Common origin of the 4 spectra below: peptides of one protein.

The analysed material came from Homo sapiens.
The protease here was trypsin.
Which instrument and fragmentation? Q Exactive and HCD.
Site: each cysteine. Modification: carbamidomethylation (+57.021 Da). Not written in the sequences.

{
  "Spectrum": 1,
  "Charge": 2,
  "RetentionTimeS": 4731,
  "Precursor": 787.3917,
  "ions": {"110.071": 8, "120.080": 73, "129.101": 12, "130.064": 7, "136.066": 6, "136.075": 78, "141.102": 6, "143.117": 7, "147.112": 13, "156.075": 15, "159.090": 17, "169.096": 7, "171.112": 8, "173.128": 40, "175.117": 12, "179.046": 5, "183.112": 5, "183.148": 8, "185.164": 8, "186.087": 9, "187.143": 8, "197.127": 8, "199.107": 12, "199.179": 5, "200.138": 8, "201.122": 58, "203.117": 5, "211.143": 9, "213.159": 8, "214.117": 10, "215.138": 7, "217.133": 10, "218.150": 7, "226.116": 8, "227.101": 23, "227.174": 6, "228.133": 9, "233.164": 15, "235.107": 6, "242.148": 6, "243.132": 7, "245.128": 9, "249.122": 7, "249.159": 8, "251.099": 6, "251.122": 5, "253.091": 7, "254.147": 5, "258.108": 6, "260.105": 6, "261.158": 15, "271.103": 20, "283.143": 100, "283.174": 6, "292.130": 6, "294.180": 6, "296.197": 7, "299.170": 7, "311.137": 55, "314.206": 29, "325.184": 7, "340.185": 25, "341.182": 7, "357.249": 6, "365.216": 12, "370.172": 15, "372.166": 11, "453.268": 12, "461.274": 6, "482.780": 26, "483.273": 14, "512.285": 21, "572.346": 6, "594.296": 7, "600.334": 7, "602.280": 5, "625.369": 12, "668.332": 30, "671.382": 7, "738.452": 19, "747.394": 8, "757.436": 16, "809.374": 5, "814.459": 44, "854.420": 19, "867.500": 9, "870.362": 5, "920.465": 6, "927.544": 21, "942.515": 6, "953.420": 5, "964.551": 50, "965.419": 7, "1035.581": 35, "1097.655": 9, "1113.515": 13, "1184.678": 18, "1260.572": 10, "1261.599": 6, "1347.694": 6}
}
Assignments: 156.075 -> y1 | 271.103 -> y2 | 370.172 -> y3 | 668.332 -> y6 | 854.420 -> y7 | 1113.515 -> y9 | 1260.572 -> y10 | 201.122 -> b2 | 314.206 -> b3 | 461.274 -> b4 | 253.091 -> y2-H2O | 594.296 -> y5-NH3 | 183.112 -> b2-H2O | 296.197 -> b3-H2O | 173.128 -> a2 | 299.170 -> internal GQI | 372.166 -> internal QWG | 110.071 -> imm H | 120.080 -> imm F | 159.090 -> imm W
Peptide: SLLFMQWGQIVDH (prob. 0.99)

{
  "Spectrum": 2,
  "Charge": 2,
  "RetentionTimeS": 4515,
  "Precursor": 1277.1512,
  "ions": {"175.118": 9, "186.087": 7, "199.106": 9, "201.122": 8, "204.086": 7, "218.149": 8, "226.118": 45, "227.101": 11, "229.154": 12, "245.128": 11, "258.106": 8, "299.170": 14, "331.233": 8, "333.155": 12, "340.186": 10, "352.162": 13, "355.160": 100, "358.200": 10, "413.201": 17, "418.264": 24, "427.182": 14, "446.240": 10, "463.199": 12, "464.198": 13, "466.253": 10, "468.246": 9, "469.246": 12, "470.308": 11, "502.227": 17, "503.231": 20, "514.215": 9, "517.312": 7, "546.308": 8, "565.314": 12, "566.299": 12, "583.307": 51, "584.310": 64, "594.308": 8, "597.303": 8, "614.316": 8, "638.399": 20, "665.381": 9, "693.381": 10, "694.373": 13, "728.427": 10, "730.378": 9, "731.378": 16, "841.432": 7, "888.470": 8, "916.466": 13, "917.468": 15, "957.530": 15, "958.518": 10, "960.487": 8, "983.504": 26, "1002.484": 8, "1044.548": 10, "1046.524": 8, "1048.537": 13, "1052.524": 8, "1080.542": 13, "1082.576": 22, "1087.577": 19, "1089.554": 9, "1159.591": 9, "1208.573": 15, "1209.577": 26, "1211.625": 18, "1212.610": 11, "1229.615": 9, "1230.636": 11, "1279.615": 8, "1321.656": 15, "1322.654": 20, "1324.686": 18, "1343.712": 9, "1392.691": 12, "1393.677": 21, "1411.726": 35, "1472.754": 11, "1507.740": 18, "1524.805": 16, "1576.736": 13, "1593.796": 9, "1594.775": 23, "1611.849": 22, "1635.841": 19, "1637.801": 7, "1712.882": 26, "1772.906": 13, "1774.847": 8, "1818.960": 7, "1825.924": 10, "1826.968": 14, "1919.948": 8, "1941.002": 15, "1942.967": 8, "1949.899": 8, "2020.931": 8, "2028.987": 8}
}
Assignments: 175.118 -> y1 | 470.308 -> y4 | 638.399 -> y6 | 983.504 -> y10 | 1082.576 -> y11 | 1211.625 -> y12 | 1324.686 -> y13 | 1411.726 -> y14 | 1524.805 -> y15 | 1611.849 -> y16 | 1712.882 -> y17 | 1941.002 -> y19 | 201.122 -> b2 | 413.201 -> b4 | 841.432 -> b8 | 1229.615 -> b12 | 597.303 -> y12-H2O^2
Peptide: VTDPSLDLTSLSLEVGCGAPAPVVR (prob. 0.90)

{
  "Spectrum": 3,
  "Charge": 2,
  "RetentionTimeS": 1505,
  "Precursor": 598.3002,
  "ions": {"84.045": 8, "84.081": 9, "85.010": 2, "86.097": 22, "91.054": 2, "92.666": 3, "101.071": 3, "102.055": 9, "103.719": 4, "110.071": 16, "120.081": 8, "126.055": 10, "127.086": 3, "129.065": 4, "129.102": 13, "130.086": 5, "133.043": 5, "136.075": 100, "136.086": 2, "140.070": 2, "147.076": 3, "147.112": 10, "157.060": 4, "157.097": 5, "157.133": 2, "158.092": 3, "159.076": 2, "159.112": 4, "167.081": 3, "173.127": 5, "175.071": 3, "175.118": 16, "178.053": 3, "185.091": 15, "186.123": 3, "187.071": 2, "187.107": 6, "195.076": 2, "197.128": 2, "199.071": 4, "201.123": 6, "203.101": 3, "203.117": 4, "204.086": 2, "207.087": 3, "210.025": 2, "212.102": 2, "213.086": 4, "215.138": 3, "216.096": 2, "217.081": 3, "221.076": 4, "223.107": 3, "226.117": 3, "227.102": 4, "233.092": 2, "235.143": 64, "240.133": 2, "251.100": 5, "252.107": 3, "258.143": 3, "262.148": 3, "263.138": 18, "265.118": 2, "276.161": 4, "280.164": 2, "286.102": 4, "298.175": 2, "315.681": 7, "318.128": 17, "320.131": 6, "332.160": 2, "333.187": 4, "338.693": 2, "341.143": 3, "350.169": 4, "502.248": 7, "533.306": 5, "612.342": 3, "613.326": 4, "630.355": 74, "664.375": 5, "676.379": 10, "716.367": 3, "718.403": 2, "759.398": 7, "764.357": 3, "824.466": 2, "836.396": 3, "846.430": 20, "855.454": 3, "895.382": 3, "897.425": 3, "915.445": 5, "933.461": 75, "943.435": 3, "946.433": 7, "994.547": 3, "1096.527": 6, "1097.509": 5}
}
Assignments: 175.118 -> y1 | 262.148 -> y2 | 333.187 -> y3 | 533.306 -> y5 | 630.355 -> y6 | 315.681 -> y6^2 | 759.398 -> y7 | 846.430 -> y8 | 933.461 -> y9 | 1096.527 -> y10 | 263.138 -> b2 | 350.169 -> b3 | 158.092 -> y1-NH3 | 612.342 -> y6-H2O | 613.326 -> y6-NH3 | 915.445 -> y9-H2O | 332.160 -> b3-H2O | 235.143 -> a2 | 147.076 -> internal SS-CO | 157.060 -> internal SS-H2O | 157.097 -> internal PS-CO | 159.076 -> internal AS | 167.081 -> internal PS-H2O | 173.127 -> internal SL-CO | 175.071 -> internal SS | 185.091 -> internal PS | 199.071 -> internal SE-H2O | 201.123 -> internal SL | 217.081 -> internal SE | 223.107 -> internal YS-CO | 227.102 -> internal EP | 233.092 -> internal YS-H2O | 251.100 -> internal YS | 280.164 -> internal PSL-H2O | 298.175 -> internal PSL | 84.045 -> imm E-H2O | 86.097 -> imm L/I | 102.055 -> imm E | 136.075 -> imm Y
Peptide: VYSSEPSLASR (prob. 0.99)

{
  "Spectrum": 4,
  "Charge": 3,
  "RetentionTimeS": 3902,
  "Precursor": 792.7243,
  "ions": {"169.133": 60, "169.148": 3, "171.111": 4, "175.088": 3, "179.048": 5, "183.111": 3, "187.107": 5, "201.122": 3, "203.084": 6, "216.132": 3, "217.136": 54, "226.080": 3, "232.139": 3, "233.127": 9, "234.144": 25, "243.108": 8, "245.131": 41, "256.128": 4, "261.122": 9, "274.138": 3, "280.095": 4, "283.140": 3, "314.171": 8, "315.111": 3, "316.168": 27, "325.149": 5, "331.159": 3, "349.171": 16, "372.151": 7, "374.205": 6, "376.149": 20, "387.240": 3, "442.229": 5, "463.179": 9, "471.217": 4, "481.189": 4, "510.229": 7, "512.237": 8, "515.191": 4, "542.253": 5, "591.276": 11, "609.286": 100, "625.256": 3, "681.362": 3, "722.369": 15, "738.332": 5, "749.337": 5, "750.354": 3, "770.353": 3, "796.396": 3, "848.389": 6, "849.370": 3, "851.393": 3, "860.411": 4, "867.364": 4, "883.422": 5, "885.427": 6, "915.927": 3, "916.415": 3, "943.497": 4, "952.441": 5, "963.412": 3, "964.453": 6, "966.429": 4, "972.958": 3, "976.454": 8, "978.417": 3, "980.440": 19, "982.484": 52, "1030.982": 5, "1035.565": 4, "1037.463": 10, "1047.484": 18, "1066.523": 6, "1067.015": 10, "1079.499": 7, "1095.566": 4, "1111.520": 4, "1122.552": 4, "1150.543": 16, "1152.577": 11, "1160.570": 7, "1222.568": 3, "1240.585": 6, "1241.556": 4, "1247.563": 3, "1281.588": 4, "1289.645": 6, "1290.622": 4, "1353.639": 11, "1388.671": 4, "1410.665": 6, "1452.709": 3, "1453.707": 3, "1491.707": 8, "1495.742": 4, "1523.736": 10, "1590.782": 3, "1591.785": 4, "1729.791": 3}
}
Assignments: 234.144 -> y2 | 349.171 -> y3 | 175.088 -> y3^2 | 512.237 -> y4 | 609.286 -> y5 | 722.369 -> y6 | 885.427 -> y7 | 982.484 -> y8 | 1095.566 -> y9 | 1152.577 -> y10 | 1289.645 -> y11 | 1590.782 -> y14 | 860.411 -> y15^2 | 1030.982 -> y18^2 | 1066.523 -> y19^2 | 245.131 -> b2 | 316.168 -> b3 | 1281.588 -> b12 | 1491.707 -> b14 | 216.132 -> y2-H2O | 331.159 -> y3-H2O | 591.276 -> y5-H2O | 851.393 -> y15-H2O^2 | 915.927 -> y16-NH3^2 | 972.958 -> y17-NH3^2 | 217.136 -> a2 | 171.111 -> internal AV | 187.107 -> internal VS | 203.084 -> internal MA | 233.127 -> internal PY-CO | 243.108 -> internal NQ | 261.122 -> internal PY | 372.151 -> internal NQE | 374.205 -> internal LPY | 376.149 -> internal PYD | 463.179 -> internal PYDS | 471.217 -> internal VNQE | 1591.785 -> y14 iso1
Peptide: LMAVNQEVSDHGLPYLPYDSK (prob. 0.99)

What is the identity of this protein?
Lactoperoxidase (LPO, P22079).

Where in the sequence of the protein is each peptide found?
VTDPSLDLTSLSLEVGCGAPAPVVR (107-131), SLLFMQWGQIVDH (214-226), VYSSEPSLASR (309-319), LMAVNQEVSDHGLPYLPYDSK (329-349).

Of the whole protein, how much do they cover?
covered=70; length=712 residues; coverage=10%